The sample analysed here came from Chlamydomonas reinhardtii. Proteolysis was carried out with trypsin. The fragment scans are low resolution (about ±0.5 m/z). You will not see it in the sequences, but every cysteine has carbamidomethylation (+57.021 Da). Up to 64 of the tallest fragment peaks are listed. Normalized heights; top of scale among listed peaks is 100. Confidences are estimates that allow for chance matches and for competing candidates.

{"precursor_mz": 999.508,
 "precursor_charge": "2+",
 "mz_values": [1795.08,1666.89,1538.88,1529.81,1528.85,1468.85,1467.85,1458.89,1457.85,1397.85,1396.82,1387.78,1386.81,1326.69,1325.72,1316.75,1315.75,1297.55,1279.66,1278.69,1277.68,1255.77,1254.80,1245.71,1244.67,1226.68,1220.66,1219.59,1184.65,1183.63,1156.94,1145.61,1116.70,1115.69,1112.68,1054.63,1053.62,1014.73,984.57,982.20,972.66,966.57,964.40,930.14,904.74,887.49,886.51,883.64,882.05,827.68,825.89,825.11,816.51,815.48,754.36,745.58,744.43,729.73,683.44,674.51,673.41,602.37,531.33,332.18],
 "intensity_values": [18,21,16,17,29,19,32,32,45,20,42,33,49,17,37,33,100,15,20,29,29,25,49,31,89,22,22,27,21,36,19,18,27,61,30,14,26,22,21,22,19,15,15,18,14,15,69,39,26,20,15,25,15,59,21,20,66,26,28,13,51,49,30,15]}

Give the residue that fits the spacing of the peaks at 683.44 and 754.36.
Taking the difference yields 70.92, in agreement with alanine (A), residue mass 71.04.

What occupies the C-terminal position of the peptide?
K, lysine.

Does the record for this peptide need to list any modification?
The answer is no.

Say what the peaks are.
m/z 332.18: y4
m/z 531.33: y6
m/z 602.37: y7
m/z 673.41: y8
m/z 744.43: y9
m/z 815.48: y10
m/z 886.51: y11
m/z 1014.73: y12
m/z 1115.69: y13
m/z 1244.67: y14
m/z 1315.75: y15
m/z 1386.81: y16
m/z 1457.85: y17
m/z 729.73: y17++
m/z 1528.85: y18
m/z 683.44: b7
m/z 754.36: b8
m/z 883.64: b9
m/z 984.57: b10
m/z 1112.68: b11
m/z 1183.63: b12
m/z 1254.80: b13
m/z 1325.72: b14
m/z 1396.82: b15
m/z 1467.85: b16
m/z 1538.88: b17
m/z 1666.89: b18
m/z 1795.08: b20
m/z 966.57: b10-H2O
m/z 1226.68: y14-H2O or a13
m/z 674.51: y8 isotope
m/z 745.58: y9 isotope
m/z 816.51: y10 isotope
m/z 887.49: y11 isotope
m/z 1116.70: y13 isotope
m/z 1184.65: b12 isotope
m/z 1245.71: y14 isotope
m/z 1255.77: b13 isotope
m/z 1316.75: y15 isotope
m/z 1326.69: b14 isotope
m/z 1387.78: y16 isotope
m/z 1397.85: b15 isotope
m/z 1458.89: y17 isotope
m/z 1468.85: b16 isotope
m/z 1529.81: y18 isotope

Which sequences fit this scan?
LQEVAAAAETQAAAAAAQGAGK
How sure: confident, 99%

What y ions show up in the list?
y4, y6, y7, y8, y9, y10, y11, y12, y13, y14, y15, y16, y17 and y18.